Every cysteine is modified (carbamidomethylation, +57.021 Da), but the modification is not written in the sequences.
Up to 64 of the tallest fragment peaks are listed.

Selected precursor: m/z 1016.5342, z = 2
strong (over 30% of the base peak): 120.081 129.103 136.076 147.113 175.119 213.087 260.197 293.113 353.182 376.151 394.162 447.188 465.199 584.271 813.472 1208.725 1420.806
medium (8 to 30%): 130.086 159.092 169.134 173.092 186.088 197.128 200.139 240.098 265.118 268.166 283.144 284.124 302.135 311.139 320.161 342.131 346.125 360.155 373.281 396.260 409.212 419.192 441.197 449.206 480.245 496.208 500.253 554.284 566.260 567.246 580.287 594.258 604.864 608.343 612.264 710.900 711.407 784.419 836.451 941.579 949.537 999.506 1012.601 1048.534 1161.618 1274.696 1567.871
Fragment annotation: y_1 = 147.11, y_2 = 260.20, y_3 = 373.28, y_7 = 813.47, y_9 = 1012.60, y_11 = 1208.73, y_11^2 = 604.86, y_13 = 1420.81, y_13^2 = 710.90, y_14 = 1567.87, b_2 = 293.11, b_3 = 394.16, b_4 = 465.20, b_5 = 612.26, y_1-H2O = 129.10, y_1-NH3 = 130.09, b_3-H2O = 376.15, b_4-H2O = 447.19, b_5-H2O = 594.26, a_2 = 265.12, a_5 = 584.27, int(PV-CO) = 169.13, int(TA) = 173.09, int(PV) = 197.13, int(AK) = 200.14, int(PD) = 213.09, int(PVA) = 268.17, int(ETA-H2O) = 284.12, int(ETA) = 302.14, int(TAF) = 320.16, int(PDE) = 342.13, int(FPD) = 360.16, int(PVAK) = 396.26, int(PDEV) = 441.20, int(ETAF) = 449.21, int(PDPVA) = 480.25, int(PDEVI) = 554.28, int(PDPVAK) = 608.34, Imm-F = 120.08, Imm-Y = 136.08, y_13^2 iso1 = 711.41
ID: YETAFPDPVAKPDEVILK [very high]
Modifications: none
Formula: C95H146N20O29
Monoisotopic mass: 2031.0565 Da
Cleavages seen: 10 of 17
Protein match: Chlorophyll synthesis pathway protein BchC (L490_0932, A0ABR4RH52)

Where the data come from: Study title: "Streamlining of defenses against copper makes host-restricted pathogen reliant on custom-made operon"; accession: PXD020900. The sample originates from Bordetella bronchiseptica. Sample details: material: cells; medium: Stainer-Scholte medium. Enzymatic digestion was performed using trypsin. Source instrument: Q Exactive.